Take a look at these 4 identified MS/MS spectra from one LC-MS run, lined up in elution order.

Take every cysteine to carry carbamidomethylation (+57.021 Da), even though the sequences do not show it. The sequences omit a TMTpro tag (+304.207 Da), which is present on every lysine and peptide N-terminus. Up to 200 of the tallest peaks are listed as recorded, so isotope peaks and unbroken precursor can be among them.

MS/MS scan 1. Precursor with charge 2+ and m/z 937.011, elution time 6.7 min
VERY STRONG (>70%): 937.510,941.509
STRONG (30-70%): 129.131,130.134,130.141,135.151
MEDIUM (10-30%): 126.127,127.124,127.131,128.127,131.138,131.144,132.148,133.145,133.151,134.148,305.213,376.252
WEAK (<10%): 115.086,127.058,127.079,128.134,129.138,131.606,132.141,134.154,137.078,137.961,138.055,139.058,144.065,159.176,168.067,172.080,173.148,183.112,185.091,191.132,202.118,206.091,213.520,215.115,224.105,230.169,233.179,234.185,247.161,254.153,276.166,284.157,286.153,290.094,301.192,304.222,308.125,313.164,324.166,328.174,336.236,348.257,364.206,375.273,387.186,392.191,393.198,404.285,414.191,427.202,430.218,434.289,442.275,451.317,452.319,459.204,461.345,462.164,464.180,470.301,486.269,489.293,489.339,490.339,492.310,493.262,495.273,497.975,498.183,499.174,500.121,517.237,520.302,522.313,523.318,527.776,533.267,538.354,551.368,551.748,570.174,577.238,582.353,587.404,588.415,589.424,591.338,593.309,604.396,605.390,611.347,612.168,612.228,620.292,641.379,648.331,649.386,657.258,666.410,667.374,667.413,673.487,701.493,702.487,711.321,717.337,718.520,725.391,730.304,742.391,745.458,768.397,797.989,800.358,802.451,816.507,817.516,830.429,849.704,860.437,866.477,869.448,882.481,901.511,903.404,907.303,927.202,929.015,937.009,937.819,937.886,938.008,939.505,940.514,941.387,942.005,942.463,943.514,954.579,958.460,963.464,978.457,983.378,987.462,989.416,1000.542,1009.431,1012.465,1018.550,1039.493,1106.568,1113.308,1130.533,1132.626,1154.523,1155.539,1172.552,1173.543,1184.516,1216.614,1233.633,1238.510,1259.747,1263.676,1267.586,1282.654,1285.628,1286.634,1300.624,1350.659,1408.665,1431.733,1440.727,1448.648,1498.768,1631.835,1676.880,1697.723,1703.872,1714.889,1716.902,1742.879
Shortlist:
1. ALVIDNGSGMCK | 85%
Marked peaks: 126.127 is tag reporter, 127.124 is tag reporter, 127.131 is tag reporter, 128.127 is tag reporter, 128.134 is tag reporter, 129.131 is tag reporter, 129.138 is tag reporter, 130.134 is tag reporter, 130.141 is tag reporter, 131.138 is tag reporter, 131.144 is tag reporter, 132.141 is tag reporter, 132.148 is tag reporter, 133.145 is tag reporter, 133.151 is tag reporter, 134.148 is tag reporter, 134.154 is tag reporter, 135.151 is tag reporter, 305.213 is intact tag, 348.257 is a1, 376.252 is b1, 434.289 is y1-NH3, 451.317 is y1, 461.345 is a2, 489.339 is b2, 588.415 is b3, 589.424 is b3 13C, 611.347 is y2, 701.493 is b4, 742.391 is y3, 816.507 is b5, 817.516 is b5 13C, 937.009 is precursor++, 1039.493 is y7-H2O, 1154.523 is y8-H2O, 1172.552 is y8, 1267.586 is y9-H2O, 1285.628 is y9

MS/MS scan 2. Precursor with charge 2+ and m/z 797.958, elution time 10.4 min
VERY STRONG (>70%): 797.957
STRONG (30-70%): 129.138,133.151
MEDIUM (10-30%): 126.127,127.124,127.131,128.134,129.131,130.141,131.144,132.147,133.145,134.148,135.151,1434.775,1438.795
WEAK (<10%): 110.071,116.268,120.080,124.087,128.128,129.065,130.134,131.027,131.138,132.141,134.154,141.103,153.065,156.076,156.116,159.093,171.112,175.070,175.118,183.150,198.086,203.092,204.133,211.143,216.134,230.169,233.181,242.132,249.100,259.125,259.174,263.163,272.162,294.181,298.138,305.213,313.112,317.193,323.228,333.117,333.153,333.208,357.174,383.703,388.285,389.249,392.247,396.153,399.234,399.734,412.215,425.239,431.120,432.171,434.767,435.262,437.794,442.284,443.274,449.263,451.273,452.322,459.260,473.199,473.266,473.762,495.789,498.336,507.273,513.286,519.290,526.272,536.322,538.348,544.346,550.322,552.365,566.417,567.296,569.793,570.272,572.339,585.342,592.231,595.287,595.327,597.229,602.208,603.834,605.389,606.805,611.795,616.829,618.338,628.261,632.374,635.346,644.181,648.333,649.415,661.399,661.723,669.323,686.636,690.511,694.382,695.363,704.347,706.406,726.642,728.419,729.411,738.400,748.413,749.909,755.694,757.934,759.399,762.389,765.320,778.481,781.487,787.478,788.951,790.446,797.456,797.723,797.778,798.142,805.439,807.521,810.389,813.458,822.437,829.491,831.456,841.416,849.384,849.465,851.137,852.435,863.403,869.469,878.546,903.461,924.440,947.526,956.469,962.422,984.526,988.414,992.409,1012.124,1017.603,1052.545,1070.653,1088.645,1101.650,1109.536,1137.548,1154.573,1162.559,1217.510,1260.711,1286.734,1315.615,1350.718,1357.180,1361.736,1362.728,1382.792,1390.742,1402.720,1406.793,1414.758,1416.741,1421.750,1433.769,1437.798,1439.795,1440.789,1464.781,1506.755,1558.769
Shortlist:
1. SDAGITPLFLTR | 99%
Marked peaks: 120.080 is imm. F, 126.127 is tag reporter, 127.124 is tag reporter, 127.131 is tag reporter, 128.128 is tag reporter, 128.134 is tag reporter, 129.131 is tag reporter, 129.138 is tag reporter, 130.134 is tag reporter, 130.141 is tag reporter, 131.138 is tag reporter, 131.144 is tag reporter, 132.141 is tag reporter, 132.147 is tag reporter, 133.145 is tag reporter, 133.151 is tag reporter, 134.148 is tag reporter, 134.154 is tag reporter, 135.151 is tag reporter, 175.118 is y1, 305.213 is intact tag, 389.249 is y3, 392.247 is b1, 507.273 is b2, 519.290 is y4-NH3, 536.322 is y4, 550.322 is a3, 632.374 is y5-NH3, 748.413 is b5, 788.951 is precursor-H2O++, 797.957 is precursor++, 829.491 is y7-H2O, 831.456 is b6-H2O, 849.465 is b6, 1017.603 is y9, 1070.653 is y10-H2O, 1088.645 is y10

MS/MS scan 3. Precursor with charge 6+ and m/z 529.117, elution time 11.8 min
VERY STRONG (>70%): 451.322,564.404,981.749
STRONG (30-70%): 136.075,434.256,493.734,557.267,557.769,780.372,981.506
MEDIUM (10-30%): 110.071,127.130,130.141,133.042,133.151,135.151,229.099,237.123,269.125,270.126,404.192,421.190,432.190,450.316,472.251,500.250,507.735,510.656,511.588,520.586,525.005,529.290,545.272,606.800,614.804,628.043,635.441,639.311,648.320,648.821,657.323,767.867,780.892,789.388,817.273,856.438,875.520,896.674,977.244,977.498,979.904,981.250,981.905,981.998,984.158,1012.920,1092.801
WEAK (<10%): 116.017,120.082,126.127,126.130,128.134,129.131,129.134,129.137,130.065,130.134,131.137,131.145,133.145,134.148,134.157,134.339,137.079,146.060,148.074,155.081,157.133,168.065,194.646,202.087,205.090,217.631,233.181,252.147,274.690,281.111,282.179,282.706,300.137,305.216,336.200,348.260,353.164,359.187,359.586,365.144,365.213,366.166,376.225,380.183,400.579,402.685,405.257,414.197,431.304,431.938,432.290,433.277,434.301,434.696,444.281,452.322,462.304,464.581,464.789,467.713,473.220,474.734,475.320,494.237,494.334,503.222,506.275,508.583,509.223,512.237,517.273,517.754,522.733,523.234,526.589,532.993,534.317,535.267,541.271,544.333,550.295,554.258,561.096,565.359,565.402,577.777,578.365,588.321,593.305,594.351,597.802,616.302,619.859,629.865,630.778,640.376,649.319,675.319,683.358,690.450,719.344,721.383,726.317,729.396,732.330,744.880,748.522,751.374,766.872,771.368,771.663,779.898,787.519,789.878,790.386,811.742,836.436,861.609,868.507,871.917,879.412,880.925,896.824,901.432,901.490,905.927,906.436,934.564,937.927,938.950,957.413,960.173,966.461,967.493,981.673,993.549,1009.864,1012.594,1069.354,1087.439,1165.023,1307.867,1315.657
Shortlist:
1. ECPEGHVVTYTPMAPGNYLIAIK via the M+1 peak | 98%
Marked peaks: 110.071 is imm. H, 126.127 is tag reporter, 126.130 is tag reporter, 127.130 is tag reporter, 128.134 is tag reporter, 129.131 is tag reporter, 129.134 is tag reporter, 129.137 is tag reporter, 130.134 is tag reporter, 130.141 is tag reporter, 131.137 is tag reporter, 131.145 is tag reporter, 133.042 is imm. C(cam), 133.145 is tag reporter, 133.151 is tag reporter, 134.148 is tag reporter, 134.157 is tag reporter, 135.151 is tag reporter, 136.075 is imm. Y, 137.079 is imm. Y 13C, 269.125 is internal PGN, 270.126 is internal PGN 13C, 282.706 is y2++, 300.137 is internal PMA, 305.216 is intact tag, 336.200 is internal HVV, 366.166 is internal TYT, 431.304 is y5++, 432.190 is internal PGNY, 434.256 is b1, 434.301 is y1-NH3, 451.322 is y1, 452.322 is y1 13C, 507.735 is b6++, 545.272 is internal PGNYL, 557.267 is b7++, 557.769 is b7++ 13C, 564.404 is y2, 565.402 is y2 13C, 597.802 is b8-H2O++, 606.800 is b8++, 635.441 is y3, 648.320 is b9-H2O++, 648.821 is b9-H2O++ 13C, 649.319 is b9-H2O++ 13C2, 657.323 is b9++, 748.522 is y4, 780.372 is b11-H2O++, 789.388 is b11++, 861.609 is y5, 938.950 is b14++

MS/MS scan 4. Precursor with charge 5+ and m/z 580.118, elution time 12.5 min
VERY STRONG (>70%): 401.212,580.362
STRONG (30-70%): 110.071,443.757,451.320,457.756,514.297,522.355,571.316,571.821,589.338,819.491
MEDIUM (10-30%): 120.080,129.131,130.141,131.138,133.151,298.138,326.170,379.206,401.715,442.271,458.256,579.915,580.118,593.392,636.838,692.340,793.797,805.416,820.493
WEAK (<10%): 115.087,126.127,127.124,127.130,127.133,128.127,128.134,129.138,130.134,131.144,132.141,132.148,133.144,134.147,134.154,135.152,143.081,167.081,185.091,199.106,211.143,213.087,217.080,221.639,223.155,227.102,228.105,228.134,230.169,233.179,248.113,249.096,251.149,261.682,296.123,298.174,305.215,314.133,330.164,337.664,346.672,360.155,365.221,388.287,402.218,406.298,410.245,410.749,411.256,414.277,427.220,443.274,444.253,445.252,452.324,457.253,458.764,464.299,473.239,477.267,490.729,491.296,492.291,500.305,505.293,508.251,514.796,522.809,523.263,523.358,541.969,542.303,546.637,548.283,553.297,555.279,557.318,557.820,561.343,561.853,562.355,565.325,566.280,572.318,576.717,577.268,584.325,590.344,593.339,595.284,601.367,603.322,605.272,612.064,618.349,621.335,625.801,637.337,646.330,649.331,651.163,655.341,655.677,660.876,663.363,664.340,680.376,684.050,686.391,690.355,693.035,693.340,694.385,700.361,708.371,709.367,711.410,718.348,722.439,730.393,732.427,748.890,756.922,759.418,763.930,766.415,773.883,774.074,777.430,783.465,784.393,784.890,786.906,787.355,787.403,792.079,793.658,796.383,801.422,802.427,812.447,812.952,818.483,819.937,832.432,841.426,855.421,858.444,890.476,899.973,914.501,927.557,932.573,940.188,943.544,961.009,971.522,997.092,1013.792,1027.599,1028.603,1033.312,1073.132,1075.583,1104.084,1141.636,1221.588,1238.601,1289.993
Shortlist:
1. HFPDILNMPSELQHLPEAAK via the M+1 peak | 99%
Marked peaks: 110.071 is imm. H, 115.087 is internal AA-CO, 120.080 is imm. F, 126.127 is tag reporter, 127.124 is tag reporter, 127.130 is tag reporter, 127.133 is tag reporter, 128.127 is tag reporter, 128.134 is tag reporter, 129.131 is tag reporter, 129.138 is tag reporter, 130.134 is tag reporter, 130.141 is tag reporter, 131.138 is tag reporter, 131.144 is tag reporter, 132.141 is tag reporter, 132.148 is tag reporter, 133.144 is tag reporter, 133.151 is tag reporter, 134.147 is tag reporter, 134.154 is tag reporter, 135.152 is tag reporter, 143.081 is internal AA, 167.081 is internal PS-H2O, 185.091 is internal PS, 199.106 is internal PE-CO, 211.143 is internal LP, 213.087 is internal PD, 217.080 is internal SE, 221.639 is b1++, 223.155 is internal HL-CO, 227.102 is internal PE, 228.105 is internal PE 13C, 228.134 is internal LN, 251.149 is internal HL, 261.682 is y2++, 296.123 is internal PSE-H2O, 298.138 is internal PEA, 305.215 is intact tag, 314.133 is internal PSE, 326.170 is internal PDI, 330.164 is internal SEL, 360.155 is internal FPD, 379.206 is internal LQH, 401.212 is b4++, 401.715 is b4++ 13C, 402.218 is b4++ 13C2, 410.245 is y5++, 410.749 is y5++ 13C, 414.277 is a1, 427.220 is internal PSEL, 442.271 is b1, 443.274 is b1 13C, 451.320 is y1, 452.324 is y1 13C, 457.756 is b5++, 458.256 is b5++ 13C, 473.239 is internal FPDI, 492.291 is internal LQHL, 505.293 is b6-H2O++, 508.251 is internal ELQH, 514.297 is b6++, 514.796 is b6++ 13C, 522.355 is y2, 523.358 is y2 13C, 541.969 is y12+++, 542.303 is y12+++ 13C, 553.297 is internal PDILN, 555.279 is internal PSELQ, 561.343 is a2, 571.316 is b7++, 571.821 is b7++ 13C, 572.318 is b7++ 13C2, 579.915 is precursor^5, 580.118 is precursor^5 13C, 589.338 is b2, 590.344 is b2 13C, 593.392 is y3, 636.838 is b8++, 637.337 is b8++ 13C, 655.341 is b14+++, 655.677 is b14+++ 13C, 686.391 is b3, 693.035 is b15+++, 711.410 is y10-H2O++, 722.439 is y4, 763.930 is y11++, 784.393 is b11-H2O++, 784.890 is b11-NH3++, 792.079 is b18+++, 801.422 is b4, 802.427 is b4 13C, 812.447 is y12++, 812.952 is y12++ 13C, 819.491 is y5, 820.493 is y5 13C, 841.426 is b12-NH3++, 914.501 is b5, 932.573 is y6, 1027.599 is b6, 1028.603 is b6 13C, 1141.636 is b7

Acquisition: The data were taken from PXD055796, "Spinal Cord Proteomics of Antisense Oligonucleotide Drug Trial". The biological source of the sample is Homo sapiens. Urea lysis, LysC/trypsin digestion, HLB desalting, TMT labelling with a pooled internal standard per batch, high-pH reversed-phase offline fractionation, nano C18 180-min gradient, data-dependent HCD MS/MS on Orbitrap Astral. Recorded for this sample: run type: fraction series; material: spinal cord tissue; extract: high-pH reversed-phase peptide fraction; fraction: 05. The protease used was trypsin. Spectra were acquired by HCD fragmentation; the instrument was Orbitrap Astral.